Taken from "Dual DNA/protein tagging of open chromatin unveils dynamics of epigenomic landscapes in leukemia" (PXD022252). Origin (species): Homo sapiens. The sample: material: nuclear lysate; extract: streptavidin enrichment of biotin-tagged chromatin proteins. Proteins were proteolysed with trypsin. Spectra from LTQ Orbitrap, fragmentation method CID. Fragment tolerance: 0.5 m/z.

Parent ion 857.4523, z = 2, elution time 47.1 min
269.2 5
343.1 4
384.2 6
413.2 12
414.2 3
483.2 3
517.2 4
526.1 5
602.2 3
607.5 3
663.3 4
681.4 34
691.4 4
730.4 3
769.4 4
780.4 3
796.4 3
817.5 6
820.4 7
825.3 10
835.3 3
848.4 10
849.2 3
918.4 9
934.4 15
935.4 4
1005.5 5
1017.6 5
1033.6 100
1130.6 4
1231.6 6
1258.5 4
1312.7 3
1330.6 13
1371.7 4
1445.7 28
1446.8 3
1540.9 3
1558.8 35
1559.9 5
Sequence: (tmt)-LAGGYENVPTVDIH
Match confidence: almost certain
PTMs: a TMT 6/10/11-plex tag on the N-terminus; Chemical formula: C74[13C]4H121N18[15N]O24; Precursor error: -2.1 ppm; Share of listed intensity explained: 77%; Bonds covered: 10 of 13; From protein: Multifunctional procollagen lysine hydroxylase and glycosyltransferase LH3 (PLOD3, O60568); Residues: 600-613; Organism: Homo sapiens; Neutral mass: 1712.890 Da; Order not shown by the fragments: A2-Y5
Labelled peaks: 269.2 y2; 343.1 b1; 384.2 y3; 483.2 y4; 681.4 y6; 691.4 b5; 780.4 y7; 820.4 b6; 848.4 prec-H2O^2; 934.4 b7; 935.4 b7 isotope; 1033.6 b8; 1130.6 b9; 1231.6 b10; 1312.7 b11-H2O; 1330.6 b11; 1371.7 y13; 1445.7 b12; 1446.8 b12 isotope; 1540.9 b13-H2O; 1558.8 b13; 1559.9 b13 isotope